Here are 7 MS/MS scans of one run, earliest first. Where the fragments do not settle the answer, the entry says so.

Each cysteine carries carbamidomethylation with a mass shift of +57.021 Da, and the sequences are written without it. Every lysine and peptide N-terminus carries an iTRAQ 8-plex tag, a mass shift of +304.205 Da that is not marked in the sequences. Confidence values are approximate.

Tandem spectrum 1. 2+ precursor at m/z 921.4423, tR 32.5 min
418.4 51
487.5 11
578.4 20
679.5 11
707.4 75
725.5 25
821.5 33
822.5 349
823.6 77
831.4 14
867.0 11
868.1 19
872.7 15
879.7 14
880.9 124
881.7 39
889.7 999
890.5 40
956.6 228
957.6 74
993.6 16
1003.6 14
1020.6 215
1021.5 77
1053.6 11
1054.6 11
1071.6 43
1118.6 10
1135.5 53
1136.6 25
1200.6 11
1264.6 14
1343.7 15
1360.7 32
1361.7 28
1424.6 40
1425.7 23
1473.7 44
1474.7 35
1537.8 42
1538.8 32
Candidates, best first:
  LCEN(deam)GNM(ox)NNVVTR (confidence 0.95)
Monoisotopic mass: 1840.8714 Da
Bonds covered: 5 of 12
From protein: Ubiquitin carboxyl-terminal hydrolase 15 (Usp15, Q9R085)
Observed mass: 1840.870 Da
Fragment ions: 418.4: b1, 578.4: b2, 707.4: b3, 822.5: b4, 823.6: b4 isotope, 993.6: b6, 1020.6: y9, 1021.5: y9 isotope, 1135.5: y10, 1136.6: y10 isotope, 1424.6: y12, 1425.7: y12 isotope

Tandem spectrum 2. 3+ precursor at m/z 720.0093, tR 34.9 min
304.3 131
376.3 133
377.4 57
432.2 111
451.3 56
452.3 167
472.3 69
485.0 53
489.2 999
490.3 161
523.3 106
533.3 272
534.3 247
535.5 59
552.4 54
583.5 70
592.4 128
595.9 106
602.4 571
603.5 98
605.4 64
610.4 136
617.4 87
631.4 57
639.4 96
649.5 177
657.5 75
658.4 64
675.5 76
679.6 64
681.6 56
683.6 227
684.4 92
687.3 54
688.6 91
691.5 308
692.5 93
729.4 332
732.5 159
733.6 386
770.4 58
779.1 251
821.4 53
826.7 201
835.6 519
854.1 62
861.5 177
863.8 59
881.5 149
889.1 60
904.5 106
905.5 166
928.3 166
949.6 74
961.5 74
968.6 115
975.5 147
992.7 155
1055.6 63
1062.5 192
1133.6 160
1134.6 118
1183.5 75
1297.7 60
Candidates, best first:
  M(ox)ASVN(deam)GSSQNCVLGQER (confidence 0.95)
Monoisotopic mass: 2157.0097 Da
Bonds covered: 14 of 16
From protein: Exportin-6 (Xpo6, A6I931)
Observed mass: 2157.006 Da
Fragment ions: 304.3: y2, 432.2: y3, 452.3: b1, 472.3: y4-NH3, 489.2: y4, 490.3: y4 isotope, 523.3: b2, 552.4: y9++, 583.5: b9-H2O++, 592.4: b9++ or b3-H2O, 595.9: y10++, 602.4: y5, 603.5: y5 isotope, 610.4: b3, 639.4: y11++, 649.5: b10++, 691.5: b4-H2O, 692.5: b4-H2O isotope, 729.4: b11++, 779.1: b12++, 826.7: b13-H2O++, 835.6: b13++, 854.1: y16++, 861.5: y7, 881.5: b6, 928.3: b15++, 968.6: b7, 975.5: y8, 992.7: b16++, 1055.6: b8, 1183.5: b9, 1297.7: b10

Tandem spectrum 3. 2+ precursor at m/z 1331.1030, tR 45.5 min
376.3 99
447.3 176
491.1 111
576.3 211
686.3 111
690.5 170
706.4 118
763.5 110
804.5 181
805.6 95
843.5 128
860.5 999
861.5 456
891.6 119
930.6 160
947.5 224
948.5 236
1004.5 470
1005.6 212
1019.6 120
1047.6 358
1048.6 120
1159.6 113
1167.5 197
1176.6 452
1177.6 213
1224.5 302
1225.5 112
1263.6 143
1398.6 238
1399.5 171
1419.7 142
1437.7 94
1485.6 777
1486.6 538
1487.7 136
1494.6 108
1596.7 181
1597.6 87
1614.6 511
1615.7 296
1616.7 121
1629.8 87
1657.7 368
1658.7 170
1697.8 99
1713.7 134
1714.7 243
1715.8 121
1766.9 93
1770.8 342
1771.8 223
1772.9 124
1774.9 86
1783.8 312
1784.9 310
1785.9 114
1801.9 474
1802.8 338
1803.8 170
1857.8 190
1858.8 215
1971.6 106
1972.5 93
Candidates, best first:
  AAENNSGVESSSGYGSPGPTW(diox)DR (confidence 0.85)
  another sequence or form (confidence 0.15)
Monoisotopic mass: 2660.1893 Da
Bonds covered: 17 of 22
From protein: ATP-dependent RNA helicase A (Dhx9, A0A8I6ABZ7)
Observed mass: 2660.191 Da
Fragment ions: 376.3: b1, 447.3: b2, 491.1: y3-NH3, 576.3: b3, 690.5: b4, 706.4: y5, 763.5: y6, 804.5: b5, 805.6: b5 isotope, 843.5: y7-NH3, 860.5: y7, 861.5: y7 isotope, 891.6: b6, 947.5: y8, 948.5: b7, 1004.5: y9, 1005.6: y9 isotope, 1019.6: a8, 1047.6: b8, 1048.6: b8 isotope, 1159.6: b9-NH3, 1167.5: y10, 1176.6: b9, 1177.6: b9 isotope, 1224.5: y11, 1225.5: y11 isotope, 1263.6: b10, 1398.6: y13, 1399.5: y13 isotope, 1419.7: b12-H2O, 1437.7: b12, 1485.6: y14, 1486.6: y14 isotope, 1596.7: y15-H2O, 1614.6: y15, 1615.7: y15 isotope, 1629.8: a14, 1657.7: b14, 1658.7: b14 isotope, 1697.8: b15-NH3, 1713.7: y16, 1714.7: b15, 1715.8: b15 isotope, 1770.8: y17, 1771.8: y17 isotope, 1783.8: b16-H2O, 1784.9: b16-H2O isotope, 1801.9: b16, 1802.8: b16 isotope, 1857.8: y18, 1858.8: y18 isotope

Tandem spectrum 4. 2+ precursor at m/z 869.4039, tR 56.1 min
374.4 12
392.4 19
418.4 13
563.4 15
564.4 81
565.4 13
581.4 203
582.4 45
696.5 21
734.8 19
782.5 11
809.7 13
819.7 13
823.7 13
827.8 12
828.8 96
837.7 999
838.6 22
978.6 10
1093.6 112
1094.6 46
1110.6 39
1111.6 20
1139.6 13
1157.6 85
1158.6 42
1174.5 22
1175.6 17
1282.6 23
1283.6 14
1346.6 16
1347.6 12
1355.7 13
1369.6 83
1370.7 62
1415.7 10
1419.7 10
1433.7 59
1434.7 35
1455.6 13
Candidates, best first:
  SGDW(diox)M(ox)IDYVSGR (confidence 0.90)
Monoisotopic mass: 1736.7983 Da
Bonds covered: 4 of 11
From protein: Glycogen debranching enzyme (Agl, A6HVA9)
Observed mass: 1736.793 Da
Fragment ions: 564.4: b3, 565.4: b3 isotope, 581.4: y5, 582.4: y5 isotope, 696.5: y6, 1139.6: b7-H2O, 1157.6: b7, 1158.6: b7 isotope, 1174.5: y9, 1175.6: y9 isotope, 1419.7: b9

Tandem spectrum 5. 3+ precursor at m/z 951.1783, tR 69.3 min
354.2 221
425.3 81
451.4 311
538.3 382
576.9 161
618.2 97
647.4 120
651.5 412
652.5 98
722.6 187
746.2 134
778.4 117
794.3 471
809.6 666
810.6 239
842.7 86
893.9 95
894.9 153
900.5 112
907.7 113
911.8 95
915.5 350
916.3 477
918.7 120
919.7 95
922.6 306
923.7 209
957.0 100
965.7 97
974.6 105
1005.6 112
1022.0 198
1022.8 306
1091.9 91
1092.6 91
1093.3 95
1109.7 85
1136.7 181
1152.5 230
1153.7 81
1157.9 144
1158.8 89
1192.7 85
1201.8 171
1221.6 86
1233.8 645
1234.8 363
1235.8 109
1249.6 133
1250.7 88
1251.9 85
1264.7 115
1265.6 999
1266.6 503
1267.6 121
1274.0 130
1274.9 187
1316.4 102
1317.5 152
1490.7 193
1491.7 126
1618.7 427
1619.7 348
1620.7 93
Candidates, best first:
  EEEP(ox)EAM(ox)LPGAQPTLISAISK (confidence 0.60)
  another sequence or form (confidence 0.40)
Observed mass: 2850.513 Da
Fragment ions: 451.4: y1, 538.3: y2, 576.9: b7++, 651.5: y3, 652.5: y3 isotope, 722.6: y4, 794.3: y13++, 809.6: y5, 810.6: y5 isotope, 922.6: y6, 923.7: y6 isotope, 965.7: b15++, 1005.6: b6, 1022.0: b16++, 1136.7: y8, 1152.5: b7, 1153.7: b7 isotope, 1157.9: b19++, 1233.8: y9, 1234.8: y9 isotope, 1265.6: b8, 1266.6: b8 isotope, 1490.7: b11, 1491.7: b11 isotope, 1618.7: b12, 1619.7: b12 isotope

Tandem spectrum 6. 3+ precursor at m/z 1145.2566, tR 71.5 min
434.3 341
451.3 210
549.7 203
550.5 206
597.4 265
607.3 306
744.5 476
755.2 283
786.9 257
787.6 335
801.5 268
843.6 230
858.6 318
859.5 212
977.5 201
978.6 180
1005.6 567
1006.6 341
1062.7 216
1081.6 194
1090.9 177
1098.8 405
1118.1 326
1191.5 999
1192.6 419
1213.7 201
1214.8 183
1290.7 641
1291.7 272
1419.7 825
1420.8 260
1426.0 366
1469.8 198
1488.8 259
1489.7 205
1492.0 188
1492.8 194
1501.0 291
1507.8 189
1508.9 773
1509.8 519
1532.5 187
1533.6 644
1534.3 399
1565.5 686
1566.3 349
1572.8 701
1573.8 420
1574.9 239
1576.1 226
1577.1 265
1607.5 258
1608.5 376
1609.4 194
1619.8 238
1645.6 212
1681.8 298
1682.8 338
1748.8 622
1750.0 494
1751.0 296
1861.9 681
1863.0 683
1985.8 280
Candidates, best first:
  EYFGGFGEVESIELPM(ox)DN(deam)KTNK (confidence 0.65)
  EYFGGFGEVESIELP(ox)MDN(deam)KTNK (confidence 0.30)
Same sequence; the site is what is uncertain.
Observed mass: 3432.748 Da
Fragment ions under the best match: 434.3: b1, 451.3: y1, 597.4: b2, 607.3: y5++, 744.5: b3, 786.9: y8++, 801.5: b4, 843.6: y9++, 858.6: b5, 859.5: b5 isotope, 977.5: a6, 1005.6: b6, 1006.6: b6 isotope, 1062.7: b7, 1081.6: y4-NH3, 1098.8: y4, 1191.5: b8, 1192.6: b8 isotope, 1213.7: y5, 1214.8: y5 isotope, 1290.7: b9, 1291.7: b9 isotope, 1419.7: b10 or y20++, 1488.8: b11-H2O, 1489.7: b11-H2O isotope, 1492.0: y21-H2O++ or b21++, 1501.0: y21++, 1572.8: y8, 1573.8: y8 isotope, 1619.8: b12, 1748.8: b13, 1750.0: b13 isotope, 1861.9: b14, 1863.0: b14 isotope

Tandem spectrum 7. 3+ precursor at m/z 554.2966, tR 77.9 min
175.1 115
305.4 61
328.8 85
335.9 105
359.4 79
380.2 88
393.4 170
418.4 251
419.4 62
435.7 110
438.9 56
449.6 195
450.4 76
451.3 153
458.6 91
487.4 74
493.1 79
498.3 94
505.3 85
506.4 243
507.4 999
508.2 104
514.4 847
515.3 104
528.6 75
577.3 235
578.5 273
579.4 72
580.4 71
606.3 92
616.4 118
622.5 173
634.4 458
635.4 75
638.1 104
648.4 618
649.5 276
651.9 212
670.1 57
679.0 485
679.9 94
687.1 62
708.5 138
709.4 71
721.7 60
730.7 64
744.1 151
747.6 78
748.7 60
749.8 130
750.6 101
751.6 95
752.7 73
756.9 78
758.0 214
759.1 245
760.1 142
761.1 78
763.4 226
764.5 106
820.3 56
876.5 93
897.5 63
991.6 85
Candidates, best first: no confident match
Observed mass: 1659.868 Da

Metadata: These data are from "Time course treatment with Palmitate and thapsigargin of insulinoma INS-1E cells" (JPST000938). Origin (species): Rattus rattus. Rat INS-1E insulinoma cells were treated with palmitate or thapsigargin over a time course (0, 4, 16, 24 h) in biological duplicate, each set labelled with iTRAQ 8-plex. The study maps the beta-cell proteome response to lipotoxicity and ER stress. The sample: material: INS-1E insulinoma cells; strain: INS-1E. Protein digestion was performed with trypsin. Fragmentation by CID; spectra measured on LTQ Orbitrap Velos. MS2 resolution: low (0.5 m/z tolerance).